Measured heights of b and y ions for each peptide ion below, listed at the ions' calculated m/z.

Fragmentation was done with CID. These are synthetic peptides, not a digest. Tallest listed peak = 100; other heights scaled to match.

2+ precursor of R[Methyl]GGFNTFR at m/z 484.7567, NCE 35
mass=175.119;height=60 y1
mass=228.146;height=2 b2
mass=285.167;height=2 b3
mass=322.187;height=14 y2
mass=324.167;height=7 b6^2
mass=397.701;height=2 b7^2
mass=399.698;height=8 y7^2
mass=423.235;height=9 y3
mass=432.235;height=12 b4
mass=537.278;height=6 y4
mass=546.278;height=30 b5
mass=647.326;height=85 b6
mass=684.346;height=4 y5
mass=741.368;height=16 y6
mass=794.394;height=100 b7
mass=798.389;height=71 y7

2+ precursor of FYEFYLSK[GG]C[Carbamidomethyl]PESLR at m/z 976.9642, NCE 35
mass=288.203;height=1 y2
mass=311.139;height=6 b2
mass=375.235;height=10 y3
mass=440.182;height=16 b3
mass=504.278;height=2 y4
mass=545.769;height=2 y8^2
mass=587.250;height=8 b4
mass=601.330;height=58 y5
mass=602.311;height=19 y9^2
mass=683.843;height=5 y10^2
mass=750.313;height=9 b5
mass=757.377;height=17 y11^2
mass=761.361;height=98 y6
mass=821.898;height=6 y12^2
mass=863.397;height=16 b6
mass=903.430;height=3 y13^2
mass=950.429;height=6 b7
mass=1003.499;height=38 y7
mass=1090.531;height=100 y8
mass=1192.567;height=22 b8
mass=1203.615;height=52 y9
mass=1352.598;height=16 b9
mass=1366.678;height=24 y10
mass=1513.747;height=7 y11
mass=1578.693;height=4 b11
mass=1642.789;height=2 y12
mass=1665.725;height=1 b12
mass=1778.809;height=4 b13

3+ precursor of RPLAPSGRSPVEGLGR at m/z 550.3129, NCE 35
mass=175.119;height=2 y1
mass=364.208;height=3 y7^2
mass=367.245;height=2 b3
mass=402.246;height=22 y4
mass=407.725;height=1 y8^2
mass=418.248;height=25 b8^2
mass=438.282;height=7 b4
mass=461.764;height=6 b9^2
mass=485.775;height=2 y9^2
mass=510.291;height=1 b10^2
mass=514.286;height=3 y10^2
mass=531.289;height=40 y5
mass=535.335;height=4 b5
mass=559.825;height=1 b11^2
mass=606.328;height=7 y12^2
mass=622.367;height=2 b6
mass=624.346;height=16 b12^2
mass=630.357;height=4 y6
mass=641.847;height=6 y13^2
mass=652.857;height=9 b13^2
mass=679.389;height=5 b7
mass=698.389;height=8 y14^2
mass=709.399;height=14 b14^2
mass=727.410;height=20 y7
mass=737.910;height=25 b15^2
mass=746.915;height=100 y15^2
mass=814.442;height=13 y8

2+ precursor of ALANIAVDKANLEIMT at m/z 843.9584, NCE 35
mass=251.106;height=2 y2
mass=364.190;height=3 y3
mass=370.208;height=1 b4
mass=483.293;height=6 b5
mass=484.282;height=2 b10^2
mass=493.233;height=5 y4
mass=541.304;height=2 b11^2
mass=554.330;height=3 b6
mass=597.846;height=4 b12^2
mass=606.317;height=4 y5
mass=653.398;height=18 b7
mass=662.367;height=65 b13^2
mass=716.379;height=1 y13^2
mass=718.909;height=100 b14^2
mass=720.360;height=7 y6
mass=751.898;height=3 y14^2
mass=768.425;height=5 b8
mass=784.429;height=59 b15^2
mass=791.397;height=5 y7
mass=808.440;height=2 y15^2
mass=896.520;height=3 b9
mass=919.492;height=2 y8
mass=967.557;height=7 b10
mass=1034.519;height=8 y9
mass=1081.600;height=9 b11
mass=1133.587;height=5 y10
mass=1194.684;height=20 b12
mass=1204.624;height=8 y11
mass=1317.708;height=1 y12
mass=1323.727;height=24 b13
mass=1436.811;height=21 b14

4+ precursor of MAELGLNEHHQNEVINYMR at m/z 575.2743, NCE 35
mass=175.119;height=3 y1
mass=203.085;height=4 b2
mass=292.136;height=3 y4^2
mass=306.159;height=4 y2
mass=332.127;height=3 b3
mass=348.679;height=6 y5^2
mass=398.213;height=1 y6^2
mass=445.212;height=2 b4
mass=469.223;height=13 y3
mass=502.233;height=43 b5
mass=519.755;height=3 y8^2
mass=534.916;height=38 b14^3
mass=566.764;height=6 b10^2
mass=583.266;height=42 y4
mass=599.621;height=1 y14^3
mass=610.625;height=7 b16^3
mass=652.314;height=2 y10^2
mass=664.979;height=2 b17^3
mass=687.815;height=6 b12^2
mass=696.350;height=36 y5
mass=720.844;height=2 y11^2
mass=723.016;height=2 y18^3
mass=752.336;height=48 b13^2
mass=795.418;height=7 y6
mass=801.870;height=100 b14^2
mass=858.403;height=18 b8
mass=898.928;height=2 y14^2
mass=915.434;height=8 b16^2
mass=927.439;height=2 y15^2

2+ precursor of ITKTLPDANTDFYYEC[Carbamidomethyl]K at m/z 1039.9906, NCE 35
mass=307.143;height=4 y2
mass=343.234;height=5 b3
mass=436.186;height=1 y3
mass=444.282;height=8 b4
mass=528.290;height=1 b10^2
mass=557.366;height=15 b5
mass=599.249;height=4 y4
mass=620.253;height=1 y9^2
mass=655.772;height=1 y10^2
mass=740.870;height=3 b13^2
mass=761.811;height=4 y12^2
mass=762.313;height=7 y5
mass=769.445;height=8 b7
mass=818.353;height=3 y13^2
mass=822.401;height=1 b14^2
mass=840.483;height=6 b8
mass=868.877;height=3 y14^2
mass=909.381;height=24 y6
mass=932.925;height=13 y15^2
mass=954.525;height=4 b9
mass=966.938;height=1 b16^2
mass=983.449;height=10 y16^2
mass=1024.408;height=4 y7
mass=1125.456;height=5 y8
mass=1170.600;height=16 b11
mass=1239.499;height=6 y9
mass=1310.536;height=20 y10
mass=1317.668;height=3 b12
mass=1425.563;height=4 y11
mass=1480.732;height=6 b13
mass=1522.615;height=100 y12
mass=1635.700;height=13 y13
mass=1643.795;height=2 b14
mass=1736.747;height=9 y14
mass=1772.838;height=3 b15

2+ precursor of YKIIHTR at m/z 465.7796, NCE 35
mass=175.119;height=6 y1
mass=276.167;height=5 y2
mass=292.166;height=37 b2
mass=320.200;height=2 y5^2
mass=328.200;height=1 b5^2
mass=378.724;height=3 b6^2
mass=384.248;height=17 y6^2
mass=405.250;height=21 b3
mass=413.226;height=25 y3
mass=518.334;height=8 b4
mass=526.310;height=49 y4
mass=639.394;height=100 y5
mass=655.393;height=5 b5
mass=756.440;height=4 b6